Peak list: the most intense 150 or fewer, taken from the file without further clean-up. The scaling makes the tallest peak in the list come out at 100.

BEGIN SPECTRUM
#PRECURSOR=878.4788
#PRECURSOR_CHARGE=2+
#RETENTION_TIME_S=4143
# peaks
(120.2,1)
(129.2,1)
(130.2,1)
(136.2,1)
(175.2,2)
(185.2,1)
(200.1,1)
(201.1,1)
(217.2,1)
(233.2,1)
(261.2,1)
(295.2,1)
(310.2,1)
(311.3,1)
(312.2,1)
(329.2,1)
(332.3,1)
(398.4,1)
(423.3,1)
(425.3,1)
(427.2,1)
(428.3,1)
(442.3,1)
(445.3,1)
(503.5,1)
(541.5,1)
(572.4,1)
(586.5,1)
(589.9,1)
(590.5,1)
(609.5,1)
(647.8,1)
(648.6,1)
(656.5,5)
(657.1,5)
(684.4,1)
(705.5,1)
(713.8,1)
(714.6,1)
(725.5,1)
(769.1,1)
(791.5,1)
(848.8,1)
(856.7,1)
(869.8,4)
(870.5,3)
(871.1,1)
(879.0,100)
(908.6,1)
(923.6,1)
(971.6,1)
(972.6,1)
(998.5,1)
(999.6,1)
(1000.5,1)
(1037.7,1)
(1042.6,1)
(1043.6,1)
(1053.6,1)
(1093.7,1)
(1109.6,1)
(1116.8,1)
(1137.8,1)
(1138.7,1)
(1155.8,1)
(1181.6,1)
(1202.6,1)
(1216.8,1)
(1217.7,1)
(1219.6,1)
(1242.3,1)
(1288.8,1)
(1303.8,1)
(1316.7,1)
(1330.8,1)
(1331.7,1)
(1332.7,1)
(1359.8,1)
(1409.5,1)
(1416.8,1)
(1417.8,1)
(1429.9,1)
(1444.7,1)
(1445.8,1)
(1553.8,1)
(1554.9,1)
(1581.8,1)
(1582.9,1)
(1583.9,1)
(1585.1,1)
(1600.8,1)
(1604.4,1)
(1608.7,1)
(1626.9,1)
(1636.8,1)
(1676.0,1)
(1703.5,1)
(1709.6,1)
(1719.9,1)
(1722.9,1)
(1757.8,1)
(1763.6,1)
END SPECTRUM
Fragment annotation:
ion	m/z
imm. F	120.2
y1	175.2
b2	201.1
y2-NH3	295.2
y3	425.3
b4-H2O	427.2
b4	445.3
y4	572.4
y11++	656.5
prec-H2O++	869.8
y7	870.5
y8	971.6
y8 isotope	972.6
b9	999.6
y9	1042.6
y9 isotope	1043.6
a12	1303.8
b12	1331.7
b12 isotope	1332.7
a13	1416.8
b13	1444.7
b13 isotope	1445.8
b14	1581.8
b14 isotope	1582.9
Candidate peptides:
1) ISEDLRATLNAFLHR, probability 0.99
Mods: none; Chemical formula: C77H126N24O23; Theoretical neutral mass: 1754.9428 Da; Precursor error: +0.2 ppm; Intensity explained: 14%; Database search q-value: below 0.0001; Protein's organism: Mus musculus; Residues whose order the peaks leave open: I1-S2, E3-D4, L5-R6, N10-A11

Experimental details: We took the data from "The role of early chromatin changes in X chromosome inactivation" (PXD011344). The sample analysed here came from Mus musculus. The sample: strain: TX1072 female embryonic stem cell line or derived clone; material: embryonic stem cell nuclear extract; extract: anti-FLAG immunoprecipitation, on-bead digest. enzyme=trypsin. Data were collected with HCD fragmentation on Orbitrap Fusion. Fragment tolerance: 0.5 m/z.